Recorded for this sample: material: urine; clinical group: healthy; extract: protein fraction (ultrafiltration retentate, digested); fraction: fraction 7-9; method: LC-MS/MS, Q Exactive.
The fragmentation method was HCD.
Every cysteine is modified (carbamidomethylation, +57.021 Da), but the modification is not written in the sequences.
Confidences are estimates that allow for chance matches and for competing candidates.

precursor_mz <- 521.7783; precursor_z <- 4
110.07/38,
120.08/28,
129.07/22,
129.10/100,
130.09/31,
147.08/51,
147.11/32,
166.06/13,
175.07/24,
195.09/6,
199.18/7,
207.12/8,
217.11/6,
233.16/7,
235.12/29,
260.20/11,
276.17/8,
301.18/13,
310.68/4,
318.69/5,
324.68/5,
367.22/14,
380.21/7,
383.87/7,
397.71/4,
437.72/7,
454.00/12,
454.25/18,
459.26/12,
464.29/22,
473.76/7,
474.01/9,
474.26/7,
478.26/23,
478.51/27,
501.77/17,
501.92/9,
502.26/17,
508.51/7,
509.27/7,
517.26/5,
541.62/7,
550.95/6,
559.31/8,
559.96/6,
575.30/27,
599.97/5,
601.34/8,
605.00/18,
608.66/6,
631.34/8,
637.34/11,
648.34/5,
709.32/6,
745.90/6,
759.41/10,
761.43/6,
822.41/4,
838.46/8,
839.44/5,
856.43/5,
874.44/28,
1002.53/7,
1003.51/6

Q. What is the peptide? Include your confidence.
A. SSPHGKDLLFKDSAHGFLK (confidence 99%)

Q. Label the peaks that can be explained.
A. 110.07 is imm. H, 120.08 is imm. F, 129.10 is y1-H2O, 130.09 is y1-NH3, 147.08 is a2, 147.11 is y1, 175.07 is b2, 195.09 is int HG, 207.12 is int PH-CO, 235.12 is int PH, 260.20 is y2, 276.17 is int FK, 301.18 is y5 2+, 380.21 is y7 2+, 383.87 is y10 3+, 437.72 is y8 2+, 454.00 is y16 4+, 454.25 is y16 4+ iso1, 459.26 is y12 3+, 464.29 is y4, 478.26 is y17 4+, 478.51 is y17 4+ iso1, 501.77 is y9 2+, 559.31 is y15 3+, 575.30 is y10 2+, 601.34 is y5, 605.00 is y16 3+, 637.34 is y17 3+, 648.34 is int PHGKDL, 709.32 is b7, 745.90 is y13 2+, 759.41 is y7, 822.41 is b8, 838.46 is y15 2+, 856.43 is y8-H2O, 874.44 is y8, 1002.53 is y9